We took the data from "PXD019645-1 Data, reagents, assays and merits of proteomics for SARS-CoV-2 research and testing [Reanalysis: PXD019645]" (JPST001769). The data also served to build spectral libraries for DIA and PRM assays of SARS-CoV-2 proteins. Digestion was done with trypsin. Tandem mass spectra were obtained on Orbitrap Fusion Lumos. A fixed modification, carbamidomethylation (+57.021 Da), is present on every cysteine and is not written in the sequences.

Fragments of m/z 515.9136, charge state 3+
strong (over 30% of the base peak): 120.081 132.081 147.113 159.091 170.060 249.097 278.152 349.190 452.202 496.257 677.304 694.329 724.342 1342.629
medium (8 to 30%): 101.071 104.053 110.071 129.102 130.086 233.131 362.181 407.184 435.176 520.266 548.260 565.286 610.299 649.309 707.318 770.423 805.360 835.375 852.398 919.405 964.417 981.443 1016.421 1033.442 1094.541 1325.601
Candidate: WQHLEQNNFAMK
ID confidence: 99%
Modifications: none
Precursor neutral mass: 1544.719 Da
Residues the ladder does not order: W1-H3
Matched peaks:
* 101.07 = imm Q
* 104.05 = imm M
* 110.07 = imm H
* 120.08 = imm F
* 129.10 = y1-H2O
* 130.09 = y1-NH3
* 147.11 = y1
* 159.09 = imm W
* 278.15 = y2
* 349.19 = y3
* 435.18 = b3-NH3
* 452.20 = b3
* 496.26 = y4
* 548.26 = b4-NH3
* 565.29 = b4
* 610.30 = y5
* 677.30 = b5-NH3
* 694.33 = b5
* 707.32 = y6-NH3
* 724.34 = y6
* 805.36 = b6-NH3
* 835.38 = y7-NH3
* 852.40 = y7
* 919.41 = b7-NH3
* 964.42 = y8-NH3
* 981.44 = y8
* 1033.44 = b8-NH3